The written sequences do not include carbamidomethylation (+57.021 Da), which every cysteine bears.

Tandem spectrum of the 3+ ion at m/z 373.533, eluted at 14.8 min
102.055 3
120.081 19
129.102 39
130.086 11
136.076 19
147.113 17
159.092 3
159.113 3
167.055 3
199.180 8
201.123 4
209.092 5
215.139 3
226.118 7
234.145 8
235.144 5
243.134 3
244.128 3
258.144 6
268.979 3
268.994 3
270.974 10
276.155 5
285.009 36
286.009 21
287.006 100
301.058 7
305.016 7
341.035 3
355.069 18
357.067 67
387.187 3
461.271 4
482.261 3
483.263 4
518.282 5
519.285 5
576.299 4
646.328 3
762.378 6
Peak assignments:
| m/z | ion |
|---|---|
| 147.113 | y1 |
| 159.113 | y3(2+) |
| 461.271 | y5 |
| 576.299 | y6 |
| 762.378 | y7 |
| 129.102 | y1-H2O |
| 130.086 | y1-NH3 |
| 201.123 | a2 |
| 159.092 | immonium W |
Top candidate: IDKWDGSAVK [good]
Formula: C50H79N13O16 | Calculated monoisotopic mass: 1117.5768 Da | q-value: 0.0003 | Observed mass: 1117.577 Da | Residues whose order the peaks leave open: I1-K3, G6-S7, A8-V9

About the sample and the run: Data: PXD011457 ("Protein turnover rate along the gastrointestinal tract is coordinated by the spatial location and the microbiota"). Sample source (organism): Mus musculus. The digest was prepared with trypsin. Fragmented by HCD.